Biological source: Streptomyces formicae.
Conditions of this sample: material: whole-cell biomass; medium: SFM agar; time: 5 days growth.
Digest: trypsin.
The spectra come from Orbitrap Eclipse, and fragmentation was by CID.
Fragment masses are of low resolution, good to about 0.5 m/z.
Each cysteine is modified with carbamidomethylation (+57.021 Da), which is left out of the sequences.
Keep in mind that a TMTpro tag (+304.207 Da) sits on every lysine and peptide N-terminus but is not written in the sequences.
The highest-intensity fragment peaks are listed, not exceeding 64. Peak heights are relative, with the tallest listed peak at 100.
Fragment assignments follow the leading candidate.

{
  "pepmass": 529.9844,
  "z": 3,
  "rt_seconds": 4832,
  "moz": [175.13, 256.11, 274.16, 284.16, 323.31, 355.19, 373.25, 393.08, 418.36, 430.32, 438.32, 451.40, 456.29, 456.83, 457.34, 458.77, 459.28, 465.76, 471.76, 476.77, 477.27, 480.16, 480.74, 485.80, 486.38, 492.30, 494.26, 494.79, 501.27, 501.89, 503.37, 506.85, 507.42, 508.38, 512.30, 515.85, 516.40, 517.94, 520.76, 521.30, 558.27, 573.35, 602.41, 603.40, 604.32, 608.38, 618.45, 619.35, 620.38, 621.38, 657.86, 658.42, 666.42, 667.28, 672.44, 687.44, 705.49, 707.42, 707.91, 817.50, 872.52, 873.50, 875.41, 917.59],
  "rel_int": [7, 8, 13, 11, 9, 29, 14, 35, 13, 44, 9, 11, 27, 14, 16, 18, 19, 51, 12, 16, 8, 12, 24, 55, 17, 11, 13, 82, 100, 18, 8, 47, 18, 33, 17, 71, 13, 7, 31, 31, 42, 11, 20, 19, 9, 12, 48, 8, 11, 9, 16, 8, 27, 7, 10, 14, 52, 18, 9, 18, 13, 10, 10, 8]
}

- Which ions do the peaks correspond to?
  y1 175.13, y2 274.16, y3 373.25, y4 430.32, y5 558.27, y9++ 485.80, b1 418.36, b3 618.45, b6 917.59, b6++ 459.28, b7++ 515.85, b9++ 608.38, b10++ 657.86, b11++ 707.42, y2-H2O 256.11, b7-H2O++ 506.85, a2 503.37, b3 M+1 619.35

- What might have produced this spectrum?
    LISPDSLQGVVR (0.99)

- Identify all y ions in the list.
  y1, y2, y3, y4, y5 and y9.

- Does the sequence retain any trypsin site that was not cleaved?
  No, none.

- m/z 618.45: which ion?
  Ion b3 is the peak at m/z 618.45: the first 3 residues (LIS), charge 1+.